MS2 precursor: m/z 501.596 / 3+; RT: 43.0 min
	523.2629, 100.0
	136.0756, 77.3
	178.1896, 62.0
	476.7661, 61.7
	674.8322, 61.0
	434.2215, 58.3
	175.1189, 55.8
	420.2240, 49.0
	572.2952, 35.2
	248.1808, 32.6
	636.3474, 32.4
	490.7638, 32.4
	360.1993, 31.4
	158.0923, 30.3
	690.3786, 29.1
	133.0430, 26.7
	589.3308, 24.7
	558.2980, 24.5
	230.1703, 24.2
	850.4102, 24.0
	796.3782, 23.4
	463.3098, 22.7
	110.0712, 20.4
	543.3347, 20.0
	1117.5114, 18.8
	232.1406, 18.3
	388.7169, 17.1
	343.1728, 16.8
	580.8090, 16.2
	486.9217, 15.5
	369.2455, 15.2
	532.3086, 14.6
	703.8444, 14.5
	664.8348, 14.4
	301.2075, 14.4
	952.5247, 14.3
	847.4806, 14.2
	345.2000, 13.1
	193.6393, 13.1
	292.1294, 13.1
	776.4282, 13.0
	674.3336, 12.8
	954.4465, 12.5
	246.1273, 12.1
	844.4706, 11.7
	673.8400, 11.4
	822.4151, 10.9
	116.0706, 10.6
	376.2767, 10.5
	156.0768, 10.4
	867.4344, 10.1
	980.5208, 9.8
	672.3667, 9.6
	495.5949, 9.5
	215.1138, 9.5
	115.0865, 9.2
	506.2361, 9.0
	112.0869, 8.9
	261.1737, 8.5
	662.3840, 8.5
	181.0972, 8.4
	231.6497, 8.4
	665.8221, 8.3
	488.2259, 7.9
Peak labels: {"175.1189": "y1", "232.1406": "y2", "360.1993": "y3", "523.2629": "y4", "636.3474": "y5", "796.3782": "y6", "954.4465": "y8", "1117.5114": "y9", "193.6393": "b1^2", "867.4344": "b5", "434.2215": "b5^2", "980.5208": "b6", "490.7638": "b6^2", "572.2952": "b7^2", "664.8348": "b9^2", "158.0923": "y1-NH3", "215.1138": "y2-NH3", "343.1728": "y3-NH3", "506.2361": "y4-NH3", "532.3086": "b2-NH3", "589.3308": "b3-NH3", "690.3786": "b4-NH3", "345.2000": "b4-H2O^2", "850.4102": "b5-NH3", "952.5247": "a6", "495.5949": "p-H2O^3", "292.1294": "internal YQ", "112.0869": "Imm-R-NH3", "133.0430": "Imm-C(cam)", "136.0756": "Imm-Y", "230.1703": "intact tag"}
Suggested sequence: (+229.16)-RYGTC(+57.02)IYQGR (high, 99%)
PTMs: a TMT 6/10/11-plex tag on the N-terminus and carbamidomethylation on C5
Calculated mass: 1501.7663 Da
Explained intensity: 56%
Bonds covered: 8 of 9
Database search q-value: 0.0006
Neutral mass: 1501.766 Da

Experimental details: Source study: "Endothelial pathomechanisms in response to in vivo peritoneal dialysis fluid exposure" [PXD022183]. This one is from Homo sapiens. Proteolysis was carried out with trypsin. Instrument: Q Exactive, HCD.